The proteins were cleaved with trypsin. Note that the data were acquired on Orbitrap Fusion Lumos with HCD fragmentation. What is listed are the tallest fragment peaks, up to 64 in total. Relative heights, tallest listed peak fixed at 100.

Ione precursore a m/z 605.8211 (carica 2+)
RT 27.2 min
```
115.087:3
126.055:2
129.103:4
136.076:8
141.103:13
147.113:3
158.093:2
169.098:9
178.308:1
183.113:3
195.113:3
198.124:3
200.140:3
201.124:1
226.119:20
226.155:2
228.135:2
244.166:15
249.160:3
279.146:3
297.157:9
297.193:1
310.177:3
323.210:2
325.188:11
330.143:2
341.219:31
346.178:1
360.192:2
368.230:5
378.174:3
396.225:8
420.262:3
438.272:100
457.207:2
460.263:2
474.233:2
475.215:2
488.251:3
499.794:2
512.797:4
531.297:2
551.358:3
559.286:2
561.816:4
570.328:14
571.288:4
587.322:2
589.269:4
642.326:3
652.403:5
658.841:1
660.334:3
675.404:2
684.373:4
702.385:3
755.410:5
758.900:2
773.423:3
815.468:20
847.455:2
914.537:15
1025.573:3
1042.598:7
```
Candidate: LSYD(+57.02)TVASVAK
Assignment confidence: 40%
Other possibilities: something unlisted (prob. 60%)
Fragment ions:
129.103: y1-H2O
136.076: imm Y
147.113: y1
183.113: b2-H2O
200.140: y2-H2O
201.124: b2
346.178: b3-H2O
675.404: y7
847.455: y8